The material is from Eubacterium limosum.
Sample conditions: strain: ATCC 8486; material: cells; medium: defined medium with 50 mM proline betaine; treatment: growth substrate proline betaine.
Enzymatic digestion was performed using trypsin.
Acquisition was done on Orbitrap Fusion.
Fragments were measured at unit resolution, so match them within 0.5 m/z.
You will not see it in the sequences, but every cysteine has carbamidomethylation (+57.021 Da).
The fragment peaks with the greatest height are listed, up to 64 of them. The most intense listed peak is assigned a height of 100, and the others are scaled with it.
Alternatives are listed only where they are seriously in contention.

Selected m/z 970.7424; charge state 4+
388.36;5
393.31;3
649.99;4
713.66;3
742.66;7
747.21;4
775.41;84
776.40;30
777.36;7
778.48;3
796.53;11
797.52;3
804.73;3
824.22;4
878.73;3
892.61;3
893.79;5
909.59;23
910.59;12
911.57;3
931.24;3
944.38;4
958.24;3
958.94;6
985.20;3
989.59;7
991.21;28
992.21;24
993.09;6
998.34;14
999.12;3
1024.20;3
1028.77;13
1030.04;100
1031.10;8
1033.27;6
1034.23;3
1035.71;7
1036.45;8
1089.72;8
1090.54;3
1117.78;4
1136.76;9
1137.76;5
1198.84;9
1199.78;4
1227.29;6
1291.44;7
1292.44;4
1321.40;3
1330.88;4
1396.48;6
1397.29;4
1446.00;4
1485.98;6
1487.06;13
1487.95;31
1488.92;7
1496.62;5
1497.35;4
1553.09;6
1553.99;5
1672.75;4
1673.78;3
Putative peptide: QGLDLLGVIPMDQQVFEYDAYGKPLVTLPEDSTAR at M+1 (prob. 0.75); else QGLDLLGVIPMDQ[+0.9840]QVFEYDAYGKPLVTLPEDSTAR (prob. 0.05); else QGLDLLGVIPMDQQ[+0.9840]VFEYDAYGKPLVTLPEDSTAR (prob. 0.05)
Organism: Eubacterium limosum
Identified fragments under the best match:
775.41,y7
776.40,y7 iso1
991.21,y26^3
909.59,b9
998.34,y18^2
1028.77,y27^3
910.59,b9 iso1
796.53,b8
1136.76,y20^2
1198.84,b21^2
1291.44,b23^2
742.66,y14^2
1553.09,b28^2
1485.98,y26^2
1227.29,b22^2
1396.48,b25^2
388.36,y7^2
1446.00,b26^2
649.99,y12^2
797.52,b8 iso1
892.61,b9-NH3
1024.20,b18^2